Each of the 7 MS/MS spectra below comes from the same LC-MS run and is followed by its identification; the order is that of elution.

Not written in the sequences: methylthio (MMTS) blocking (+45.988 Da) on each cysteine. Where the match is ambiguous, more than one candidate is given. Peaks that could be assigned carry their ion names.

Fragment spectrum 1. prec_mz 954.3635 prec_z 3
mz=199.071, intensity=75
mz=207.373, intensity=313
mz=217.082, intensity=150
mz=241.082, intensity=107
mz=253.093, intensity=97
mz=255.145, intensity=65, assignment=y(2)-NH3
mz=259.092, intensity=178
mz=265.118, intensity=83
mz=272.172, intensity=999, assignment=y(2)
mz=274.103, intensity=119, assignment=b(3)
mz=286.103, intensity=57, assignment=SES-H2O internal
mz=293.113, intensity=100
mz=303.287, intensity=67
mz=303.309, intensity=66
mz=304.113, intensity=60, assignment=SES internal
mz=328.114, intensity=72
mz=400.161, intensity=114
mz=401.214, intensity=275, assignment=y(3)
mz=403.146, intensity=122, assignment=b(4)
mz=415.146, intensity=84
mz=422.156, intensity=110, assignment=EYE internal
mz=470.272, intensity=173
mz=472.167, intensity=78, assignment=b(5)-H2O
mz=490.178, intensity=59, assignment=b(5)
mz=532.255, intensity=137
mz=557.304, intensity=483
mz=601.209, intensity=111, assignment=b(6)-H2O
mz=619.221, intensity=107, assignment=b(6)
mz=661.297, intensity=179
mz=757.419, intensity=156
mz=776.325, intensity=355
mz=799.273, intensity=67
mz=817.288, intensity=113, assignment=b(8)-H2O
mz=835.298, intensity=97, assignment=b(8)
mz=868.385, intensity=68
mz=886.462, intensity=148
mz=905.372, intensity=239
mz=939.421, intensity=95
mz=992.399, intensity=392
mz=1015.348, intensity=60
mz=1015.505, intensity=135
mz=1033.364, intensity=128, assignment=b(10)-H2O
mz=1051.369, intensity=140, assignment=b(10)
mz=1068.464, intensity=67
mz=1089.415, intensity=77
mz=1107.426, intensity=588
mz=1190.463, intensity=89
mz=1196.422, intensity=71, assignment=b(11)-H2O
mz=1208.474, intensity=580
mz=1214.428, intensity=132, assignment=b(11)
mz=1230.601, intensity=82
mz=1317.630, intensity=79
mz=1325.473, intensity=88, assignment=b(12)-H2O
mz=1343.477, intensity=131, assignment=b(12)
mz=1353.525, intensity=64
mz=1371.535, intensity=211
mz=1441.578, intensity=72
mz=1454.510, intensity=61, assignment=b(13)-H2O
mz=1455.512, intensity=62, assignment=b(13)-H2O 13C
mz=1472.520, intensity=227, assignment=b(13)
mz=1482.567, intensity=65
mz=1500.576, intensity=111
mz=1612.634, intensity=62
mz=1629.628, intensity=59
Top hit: SGEESESESEYEEYTDSEDEM(ox)EPR picked at isotope +2 - 90%
Backbone bonds with an ion: 11 of 23; Protein's organism: Mus musculus

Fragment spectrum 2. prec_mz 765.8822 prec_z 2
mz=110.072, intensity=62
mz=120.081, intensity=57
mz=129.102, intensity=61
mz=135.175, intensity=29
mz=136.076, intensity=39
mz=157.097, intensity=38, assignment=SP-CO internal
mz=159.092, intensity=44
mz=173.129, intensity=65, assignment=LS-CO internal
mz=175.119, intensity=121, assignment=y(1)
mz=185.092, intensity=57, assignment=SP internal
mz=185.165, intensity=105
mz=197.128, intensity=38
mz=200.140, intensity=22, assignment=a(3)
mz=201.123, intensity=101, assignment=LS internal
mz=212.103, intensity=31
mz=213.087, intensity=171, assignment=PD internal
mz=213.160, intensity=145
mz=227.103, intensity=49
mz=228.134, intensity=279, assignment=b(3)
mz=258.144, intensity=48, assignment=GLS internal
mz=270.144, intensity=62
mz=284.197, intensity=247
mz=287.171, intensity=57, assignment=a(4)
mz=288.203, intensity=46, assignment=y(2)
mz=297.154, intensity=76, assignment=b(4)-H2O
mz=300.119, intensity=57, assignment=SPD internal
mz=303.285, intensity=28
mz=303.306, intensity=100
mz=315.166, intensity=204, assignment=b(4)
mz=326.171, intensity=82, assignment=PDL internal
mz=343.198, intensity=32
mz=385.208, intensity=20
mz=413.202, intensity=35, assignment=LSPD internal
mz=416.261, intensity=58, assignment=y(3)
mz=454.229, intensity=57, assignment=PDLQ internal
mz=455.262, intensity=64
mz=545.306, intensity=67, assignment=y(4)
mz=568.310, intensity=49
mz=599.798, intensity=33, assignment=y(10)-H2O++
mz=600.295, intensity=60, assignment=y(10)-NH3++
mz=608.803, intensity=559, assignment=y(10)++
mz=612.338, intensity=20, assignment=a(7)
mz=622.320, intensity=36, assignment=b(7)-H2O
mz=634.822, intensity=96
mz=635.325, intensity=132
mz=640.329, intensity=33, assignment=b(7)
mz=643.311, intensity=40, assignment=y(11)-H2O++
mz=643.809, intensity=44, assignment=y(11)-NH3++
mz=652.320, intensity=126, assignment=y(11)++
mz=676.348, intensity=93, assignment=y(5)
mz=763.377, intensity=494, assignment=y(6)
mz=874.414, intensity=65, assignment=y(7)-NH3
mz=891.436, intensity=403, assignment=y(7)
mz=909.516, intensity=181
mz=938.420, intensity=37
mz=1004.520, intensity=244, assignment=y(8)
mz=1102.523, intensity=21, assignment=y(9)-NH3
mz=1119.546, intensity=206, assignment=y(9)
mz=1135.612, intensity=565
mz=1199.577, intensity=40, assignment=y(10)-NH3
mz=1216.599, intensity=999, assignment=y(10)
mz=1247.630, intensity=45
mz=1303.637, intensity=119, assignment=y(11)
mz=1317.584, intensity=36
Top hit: GGLSPDLQSMEQIR - 99%
Mass error: -0.6 ppm; Backbone bonds with an ion: 11 of 13

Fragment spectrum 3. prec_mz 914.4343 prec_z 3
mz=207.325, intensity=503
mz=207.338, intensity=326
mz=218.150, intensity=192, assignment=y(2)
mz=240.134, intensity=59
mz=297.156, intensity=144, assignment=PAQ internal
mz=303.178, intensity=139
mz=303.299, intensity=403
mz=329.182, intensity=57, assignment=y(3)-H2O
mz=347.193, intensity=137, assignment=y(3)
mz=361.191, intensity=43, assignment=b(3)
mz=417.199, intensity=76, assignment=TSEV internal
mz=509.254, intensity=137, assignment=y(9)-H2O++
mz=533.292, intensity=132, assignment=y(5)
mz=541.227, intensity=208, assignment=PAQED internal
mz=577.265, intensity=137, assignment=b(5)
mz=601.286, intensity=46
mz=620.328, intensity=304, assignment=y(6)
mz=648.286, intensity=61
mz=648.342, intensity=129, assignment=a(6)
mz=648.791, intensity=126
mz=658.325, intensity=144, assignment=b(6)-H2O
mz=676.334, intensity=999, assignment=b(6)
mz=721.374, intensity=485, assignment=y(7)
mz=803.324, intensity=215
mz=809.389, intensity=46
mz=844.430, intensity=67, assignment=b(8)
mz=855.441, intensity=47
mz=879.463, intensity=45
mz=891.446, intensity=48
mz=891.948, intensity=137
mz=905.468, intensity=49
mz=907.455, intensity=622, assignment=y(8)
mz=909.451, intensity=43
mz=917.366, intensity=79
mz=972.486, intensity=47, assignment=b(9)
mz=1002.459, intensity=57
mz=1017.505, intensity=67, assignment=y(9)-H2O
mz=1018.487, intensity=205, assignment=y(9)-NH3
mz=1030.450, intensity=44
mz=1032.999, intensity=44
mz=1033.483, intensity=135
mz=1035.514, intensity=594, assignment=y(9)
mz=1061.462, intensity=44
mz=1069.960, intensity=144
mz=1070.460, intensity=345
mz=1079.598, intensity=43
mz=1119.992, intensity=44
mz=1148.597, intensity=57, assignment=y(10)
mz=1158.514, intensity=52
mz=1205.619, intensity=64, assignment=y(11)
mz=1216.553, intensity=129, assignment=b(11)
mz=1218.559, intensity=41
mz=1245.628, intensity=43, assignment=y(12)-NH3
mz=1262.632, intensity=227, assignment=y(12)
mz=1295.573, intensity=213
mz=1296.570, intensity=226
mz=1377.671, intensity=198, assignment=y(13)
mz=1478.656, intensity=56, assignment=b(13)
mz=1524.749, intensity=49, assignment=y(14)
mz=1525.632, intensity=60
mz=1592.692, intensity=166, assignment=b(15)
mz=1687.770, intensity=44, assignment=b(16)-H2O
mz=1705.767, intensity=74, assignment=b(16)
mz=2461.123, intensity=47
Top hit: KMTSEVPAQEDFDGGIQWTSSVEAK picked at isotope +1 - 99%
Backbone bonds with an ion: 17 of 24; Protein's organism: Mus musculus

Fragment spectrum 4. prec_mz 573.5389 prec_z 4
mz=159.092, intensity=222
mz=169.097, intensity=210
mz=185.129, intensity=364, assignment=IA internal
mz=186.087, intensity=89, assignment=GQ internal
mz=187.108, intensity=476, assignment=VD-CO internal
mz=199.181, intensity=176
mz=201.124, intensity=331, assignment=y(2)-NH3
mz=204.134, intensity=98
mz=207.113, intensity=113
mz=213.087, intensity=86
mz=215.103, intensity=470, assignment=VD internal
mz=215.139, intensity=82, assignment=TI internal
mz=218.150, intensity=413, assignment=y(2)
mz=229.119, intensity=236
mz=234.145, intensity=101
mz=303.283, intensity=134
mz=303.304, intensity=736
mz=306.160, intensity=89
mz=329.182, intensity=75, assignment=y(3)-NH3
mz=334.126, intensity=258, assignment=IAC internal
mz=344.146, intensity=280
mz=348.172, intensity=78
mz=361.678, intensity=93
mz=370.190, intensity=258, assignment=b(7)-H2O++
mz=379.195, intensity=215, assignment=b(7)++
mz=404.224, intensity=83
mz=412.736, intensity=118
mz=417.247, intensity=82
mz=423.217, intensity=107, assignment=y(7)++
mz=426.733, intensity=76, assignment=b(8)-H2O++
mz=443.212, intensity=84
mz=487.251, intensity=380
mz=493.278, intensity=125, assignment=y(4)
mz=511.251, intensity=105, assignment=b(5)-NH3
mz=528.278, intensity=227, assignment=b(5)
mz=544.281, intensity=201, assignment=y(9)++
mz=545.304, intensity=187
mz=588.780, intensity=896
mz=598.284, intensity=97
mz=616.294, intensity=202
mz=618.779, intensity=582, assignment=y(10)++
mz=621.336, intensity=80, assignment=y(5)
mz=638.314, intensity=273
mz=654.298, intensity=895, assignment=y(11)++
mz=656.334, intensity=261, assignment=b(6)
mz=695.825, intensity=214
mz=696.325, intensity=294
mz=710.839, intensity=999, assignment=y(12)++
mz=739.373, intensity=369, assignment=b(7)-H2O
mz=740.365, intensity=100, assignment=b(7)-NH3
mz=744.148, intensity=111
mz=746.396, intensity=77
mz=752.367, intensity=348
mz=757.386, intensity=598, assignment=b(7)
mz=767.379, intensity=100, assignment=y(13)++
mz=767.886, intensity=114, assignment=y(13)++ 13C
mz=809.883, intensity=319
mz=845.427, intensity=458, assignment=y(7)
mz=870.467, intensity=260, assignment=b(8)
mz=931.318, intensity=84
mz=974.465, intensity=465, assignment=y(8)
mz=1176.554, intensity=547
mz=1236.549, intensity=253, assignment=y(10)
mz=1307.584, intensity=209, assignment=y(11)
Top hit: KVDGQQTIIACIESHQFQAK picked at isotope +1 - 99%
Backbone bonds with an ion: 12 of 19; Protein's organism: Mus musculus

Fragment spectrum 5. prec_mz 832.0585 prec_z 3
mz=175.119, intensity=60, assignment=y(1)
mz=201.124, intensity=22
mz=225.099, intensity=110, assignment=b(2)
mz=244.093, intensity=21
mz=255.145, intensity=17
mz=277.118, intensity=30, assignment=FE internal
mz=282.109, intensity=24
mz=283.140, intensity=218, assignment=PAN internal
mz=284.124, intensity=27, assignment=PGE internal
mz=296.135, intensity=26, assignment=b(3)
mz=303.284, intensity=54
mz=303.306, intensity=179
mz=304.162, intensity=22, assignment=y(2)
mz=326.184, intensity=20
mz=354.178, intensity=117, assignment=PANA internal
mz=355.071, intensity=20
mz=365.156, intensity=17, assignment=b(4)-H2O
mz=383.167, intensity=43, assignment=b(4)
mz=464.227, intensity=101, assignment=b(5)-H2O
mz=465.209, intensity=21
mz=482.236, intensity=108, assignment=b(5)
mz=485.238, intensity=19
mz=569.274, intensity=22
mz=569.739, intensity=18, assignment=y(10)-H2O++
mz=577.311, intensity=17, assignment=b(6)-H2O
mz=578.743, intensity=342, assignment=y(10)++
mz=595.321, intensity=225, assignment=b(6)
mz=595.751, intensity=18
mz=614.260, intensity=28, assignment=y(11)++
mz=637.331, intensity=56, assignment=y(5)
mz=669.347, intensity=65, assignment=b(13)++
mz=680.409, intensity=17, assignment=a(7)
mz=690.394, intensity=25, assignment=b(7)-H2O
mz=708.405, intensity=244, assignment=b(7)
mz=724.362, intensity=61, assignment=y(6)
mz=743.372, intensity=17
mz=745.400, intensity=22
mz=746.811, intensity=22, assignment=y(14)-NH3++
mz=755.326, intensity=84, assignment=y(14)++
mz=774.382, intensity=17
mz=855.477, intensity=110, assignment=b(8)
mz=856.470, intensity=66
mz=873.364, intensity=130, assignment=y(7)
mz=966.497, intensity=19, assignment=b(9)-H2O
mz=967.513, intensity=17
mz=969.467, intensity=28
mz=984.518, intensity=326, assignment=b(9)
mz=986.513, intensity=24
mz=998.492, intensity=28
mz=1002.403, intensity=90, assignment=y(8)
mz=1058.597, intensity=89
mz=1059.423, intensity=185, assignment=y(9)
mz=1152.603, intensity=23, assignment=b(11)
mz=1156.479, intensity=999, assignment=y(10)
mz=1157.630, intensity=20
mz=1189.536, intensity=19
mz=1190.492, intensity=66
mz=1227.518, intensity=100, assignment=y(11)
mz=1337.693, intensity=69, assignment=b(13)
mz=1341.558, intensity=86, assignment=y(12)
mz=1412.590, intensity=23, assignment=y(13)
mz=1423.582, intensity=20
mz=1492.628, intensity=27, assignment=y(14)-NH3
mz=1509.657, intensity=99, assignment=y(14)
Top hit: SHASVIIFEPANAPGECSGYIER picked at isotope +1 - 99%
Backbone bonds with an ion: 19 of 22; Protein's organism: Mus musculus

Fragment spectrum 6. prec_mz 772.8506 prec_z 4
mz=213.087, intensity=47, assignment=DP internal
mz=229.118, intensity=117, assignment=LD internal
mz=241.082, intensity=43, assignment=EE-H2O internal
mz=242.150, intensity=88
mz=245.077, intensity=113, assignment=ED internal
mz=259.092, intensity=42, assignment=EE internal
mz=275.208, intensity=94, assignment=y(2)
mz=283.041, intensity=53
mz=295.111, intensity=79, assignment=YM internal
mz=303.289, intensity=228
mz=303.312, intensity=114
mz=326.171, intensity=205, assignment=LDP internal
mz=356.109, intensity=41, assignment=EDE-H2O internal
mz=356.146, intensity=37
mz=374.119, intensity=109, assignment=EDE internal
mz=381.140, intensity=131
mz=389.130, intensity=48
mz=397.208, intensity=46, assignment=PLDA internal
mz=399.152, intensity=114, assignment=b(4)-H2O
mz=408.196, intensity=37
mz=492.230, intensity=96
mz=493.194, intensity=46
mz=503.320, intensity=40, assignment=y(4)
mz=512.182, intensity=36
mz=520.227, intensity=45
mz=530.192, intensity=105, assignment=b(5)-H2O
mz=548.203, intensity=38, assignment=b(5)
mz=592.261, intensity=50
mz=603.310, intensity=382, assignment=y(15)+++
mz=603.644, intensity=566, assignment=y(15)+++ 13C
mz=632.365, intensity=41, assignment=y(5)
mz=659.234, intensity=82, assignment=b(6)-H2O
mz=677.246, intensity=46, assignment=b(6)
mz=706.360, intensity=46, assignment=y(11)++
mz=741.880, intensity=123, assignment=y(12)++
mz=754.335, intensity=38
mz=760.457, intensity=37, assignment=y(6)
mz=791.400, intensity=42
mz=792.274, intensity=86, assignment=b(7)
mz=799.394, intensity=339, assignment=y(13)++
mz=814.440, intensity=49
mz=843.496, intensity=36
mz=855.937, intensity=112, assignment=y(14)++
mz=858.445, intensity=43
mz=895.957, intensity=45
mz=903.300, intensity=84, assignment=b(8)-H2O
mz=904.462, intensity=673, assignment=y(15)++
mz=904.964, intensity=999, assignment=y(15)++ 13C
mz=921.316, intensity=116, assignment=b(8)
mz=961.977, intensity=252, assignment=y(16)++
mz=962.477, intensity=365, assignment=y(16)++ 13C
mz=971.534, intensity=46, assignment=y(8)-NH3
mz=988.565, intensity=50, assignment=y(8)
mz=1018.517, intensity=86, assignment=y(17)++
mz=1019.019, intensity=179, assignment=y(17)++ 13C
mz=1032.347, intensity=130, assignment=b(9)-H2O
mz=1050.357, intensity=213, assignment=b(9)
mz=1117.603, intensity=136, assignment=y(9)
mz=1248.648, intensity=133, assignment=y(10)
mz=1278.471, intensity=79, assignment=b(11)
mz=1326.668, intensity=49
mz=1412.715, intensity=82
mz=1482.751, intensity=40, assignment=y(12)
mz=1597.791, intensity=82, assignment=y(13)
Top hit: EGTEMEDEELDPLDAYMEEVKEEVKK picked at isotope +3 - 99%
Backbone bonds with an ion: 18 of 25; Protein's organism: Mus musculus

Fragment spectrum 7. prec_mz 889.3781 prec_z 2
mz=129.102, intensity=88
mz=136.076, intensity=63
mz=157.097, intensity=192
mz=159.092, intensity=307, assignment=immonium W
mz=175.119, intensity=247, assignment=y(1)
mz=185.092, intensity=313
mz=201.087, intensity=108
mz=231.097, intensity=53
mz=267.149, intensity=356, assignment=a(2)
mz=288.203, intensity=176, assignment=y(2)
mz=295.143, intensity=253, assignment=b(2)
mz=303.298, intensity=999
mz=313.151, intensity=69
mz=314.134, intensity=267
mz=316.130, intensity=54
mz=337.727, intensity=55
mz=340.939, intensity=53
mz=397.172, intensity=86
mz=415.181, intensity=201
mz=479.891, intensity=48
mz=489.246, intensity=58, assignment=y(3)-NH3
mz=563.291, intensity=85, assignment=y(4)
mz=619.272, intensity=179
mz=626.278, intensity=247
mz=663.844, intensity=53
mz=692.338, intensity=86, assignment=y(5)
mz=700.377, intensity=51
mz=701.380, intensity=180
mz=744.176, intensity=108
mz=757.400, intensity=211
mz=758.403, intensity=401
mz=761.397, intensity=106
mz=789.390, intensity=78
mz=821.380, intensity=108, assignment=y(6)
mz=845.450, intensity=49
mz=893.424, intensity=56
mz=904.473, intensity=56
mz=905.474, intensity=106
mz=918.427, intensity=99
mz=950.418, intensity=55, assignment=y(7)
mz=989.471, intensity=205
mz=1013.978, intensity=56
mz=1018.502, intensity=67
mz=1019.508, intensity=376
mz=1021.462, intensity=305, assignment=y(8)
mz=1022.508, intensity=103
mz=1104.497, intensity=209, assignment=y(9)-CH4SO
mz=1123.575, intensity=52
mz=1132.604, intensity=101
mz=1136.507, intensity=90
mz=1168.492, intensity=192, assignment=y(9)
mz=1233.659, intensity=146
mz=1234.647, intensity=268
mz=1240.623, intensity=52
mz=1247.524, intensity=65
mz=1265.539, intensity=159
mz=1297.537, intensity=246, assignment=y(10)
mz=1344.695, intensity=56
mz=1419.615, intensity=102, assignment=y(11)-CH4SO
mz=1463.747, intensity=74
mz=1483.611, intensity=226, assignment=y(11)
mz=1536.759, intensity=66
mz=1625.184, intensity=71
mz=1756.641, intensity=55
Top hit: FFWEM(ox)AEEEGW(diox)IR - 90%
Mass error: -2.1 ppm; Backbone bonds with an ion: 10 of 12; Protein's organism: Mus musculus

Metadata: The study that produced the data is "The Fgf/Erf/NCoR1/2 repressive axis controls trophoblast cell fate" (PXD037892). The sample originates from Mus musculus. Conditions of this sample: strain: TSGFP trophoblast stem cell line; material: trophoblast stem cells; genotype: Tbl1x-3xFlag overexpression; treatment: PD0325901; dose: 3 µM; extract: anti-FLAG co-immunoprecipitation of nuclear extract, on-bead digest; method: Q Exactive HF. Enzymatic digestion was performed using trypsin. MS2 fragmentation method: HCD.